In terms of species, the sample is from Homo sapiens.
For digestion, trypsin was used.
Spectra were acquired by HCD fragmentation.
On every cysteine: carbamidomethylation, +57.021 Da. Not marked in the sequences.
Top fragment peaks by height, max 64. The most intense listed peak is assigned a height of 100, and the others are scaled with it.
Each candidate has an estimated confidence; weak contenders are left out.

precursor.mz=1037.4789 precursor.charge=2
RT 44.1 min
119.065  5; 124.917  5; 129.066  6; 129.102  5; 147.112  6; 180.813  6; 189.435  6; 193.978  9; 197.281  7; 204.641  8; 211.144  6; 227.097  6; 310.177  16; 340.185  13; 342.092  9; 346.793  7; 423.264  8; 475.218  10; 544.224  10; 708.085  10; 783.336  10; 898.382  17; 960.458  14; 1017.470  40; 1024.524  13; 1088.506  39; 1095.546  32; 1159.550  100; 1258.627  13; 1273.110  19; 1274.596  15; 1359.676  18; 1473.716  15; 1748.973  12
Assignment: GAEDDLNTVAAGTM(ox)TGMLYK (confidence 0.65); alternatively GAEDDLNTVAAGTMTGM(ox)LYK (confidence 0.35)
Same sequence; the site is what is uncertain.
Observed mass: 2072.943 Da
Matched peaks under the best match: 129.066 b2, 129.102 y1-H2O, 147.112 y1, 310.177 y2, 423.264 y3, 898.382 b9-NH3, 960.458 y8, 1017.470 y9, 1088.506 y10, 1095.546 y11-CH4SO, 1159.550 y11, 1258.627 y12, 1359.676 y13, 1473.716 y14